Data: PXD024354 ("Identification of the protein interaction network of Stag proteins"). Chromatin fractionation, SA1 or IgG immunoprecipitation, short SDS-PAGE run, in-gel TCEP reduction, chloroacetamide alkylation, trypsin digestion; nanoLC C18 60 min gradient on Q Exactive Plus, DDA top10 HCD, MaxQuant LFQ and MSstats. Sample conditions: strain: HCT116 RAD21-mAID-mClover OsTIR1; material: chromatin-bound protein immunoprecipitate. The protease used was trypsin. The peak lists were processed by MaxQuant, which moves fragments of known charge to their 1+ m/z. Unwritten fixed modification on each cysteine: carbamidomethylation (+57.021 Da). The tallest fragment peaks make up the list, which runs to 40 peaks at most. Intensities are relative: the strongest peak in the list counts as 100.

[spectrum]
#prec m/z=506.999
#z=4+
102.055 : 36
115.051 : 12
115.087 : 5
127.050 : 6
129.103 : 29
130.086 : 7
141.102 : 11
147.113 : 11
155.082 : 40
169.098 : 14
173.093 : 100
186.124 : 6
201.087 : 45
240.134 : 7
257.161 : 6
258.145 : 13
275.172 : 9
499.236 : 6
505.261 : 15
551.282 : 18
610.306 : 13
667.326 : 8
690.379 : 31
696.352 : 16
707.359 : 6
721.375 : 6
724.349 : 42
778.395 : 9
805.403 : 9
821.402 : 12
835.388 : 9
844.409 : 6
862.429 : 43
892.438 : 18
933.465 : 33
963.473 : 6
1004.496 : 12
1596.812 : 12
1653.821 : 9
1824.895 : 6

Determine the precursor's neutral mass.
Evaluating 4 × (m/z − 1.00728) gives 2023.967 Da.

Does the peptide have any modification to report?
None.

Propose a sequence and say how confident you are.
AEGGGGGGRPGAPAAGDGKTEQK
Reliability: 99%
Other contenders: none

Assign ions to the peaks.
m/z 102.055: imm. E
m/z 115.051: internal GG
m/z 129.103: y1-H2O
m/z 130.086: y1-NH3
m/z 141.102: internal AP-CO
m/z 147.113: y1
m/z 155.082: internal PG
m/z 169.098: internal AP
m/z 173.093: a2
m/z 186.124: internal GK
m/z 201.087: b2
m/z 240.134: internal APA
m/z 257.161: y2-H2O
m/z 258.145: y2-NH3
m/z 275.172: y2
m/z 505.261: y4
m/z 551.282: y11^2
m/z 690.379: y6
m/z 805.403: y7
m/z 835.388: b11-H2O
m/z 844.409: y8-H2O
m/z 862.429: y8
m/z 933.465: y9
m/z 1004.496: y10
m/z 1596.812: y17
m/z 1653.821: y18
m/z 1824.895: y21

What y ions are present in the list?
y1, y2, y4, y6, y7, y8, y9, y10, y11, y17, y18 and y21.

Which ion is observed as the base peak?
m/z 173.093: a2, the first 2 residues (AE), charge 1+, minus CO.

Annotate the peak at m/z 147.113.
m/z 147.113 is identified as y1, representing the last residue (K), charge 1+.

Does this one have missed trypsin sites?
It contains 1, located after K19.